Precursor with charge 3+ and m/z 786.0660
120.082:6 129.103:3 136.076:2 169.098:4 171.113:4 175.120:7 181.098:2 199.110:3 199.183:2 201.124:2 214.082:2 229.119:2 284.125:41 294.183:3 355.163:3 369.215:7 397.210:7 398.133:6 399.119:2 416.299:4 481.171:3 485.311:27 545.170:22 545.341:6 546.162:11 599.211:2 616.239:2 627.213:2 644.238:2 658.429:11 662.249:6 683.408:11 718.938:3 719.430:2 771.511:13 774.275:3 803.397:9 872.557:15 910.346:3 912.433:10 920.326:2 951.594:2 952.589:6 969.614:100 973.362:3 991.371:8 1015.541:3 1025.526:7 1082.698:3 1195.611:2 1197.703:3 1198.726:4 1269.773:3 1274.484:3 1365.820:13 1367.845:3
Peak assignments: y1 (175.120); y3 (416.299); y4 (545.341); y5 (658.429); y6 (771.511); y7 (872.557); y8 (969.614); y8++ (485.311); y9 (1082.698); y10 (1197.703); y12 (1365.820); y12++ (683.408); y13++ (718.938); b6 (662.249); b8 (920.326); b9 (991.371); b12 (1274.484); y8-H2O (951.594); y8-NH3 (952.589); b4-H2O (398.133); b4-NH3 (399.119); b5-H2O (545.170); b6-H2O (644.238); b7-NH3 (774.275); b9-H2O (973.362); int AP (169.098); int PT-CO (171.113); int PT-H2O (181.098); int PT (199.110); int VE-CO (201.124); int VE (229.119); int PAD (284.125); int APAD (355.163); int PADI (397.210)
Possible peptides:
#1 EGDNM[Oxidation]VEEAPADIPTLLELKR (almost certain, 99%)
Mods: oxidation on M5
Mass error: +5.7 ppm
Matched intensity: 79%
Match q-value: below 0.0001

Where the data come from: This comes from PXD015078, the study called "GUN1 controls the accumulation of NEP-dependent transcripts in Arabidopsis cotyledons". organism=Arabidopsis thaliana. Conditions of this sample: strain: Col-0; genotype: wild type; material: seedlings (cotyledons); treatment: lincomycin; time: 6 days after sowing; extract: soluble protein fraction. Digestion of the proteins employed trypsin. The experiment used Q Exactive as its mass spectrometer.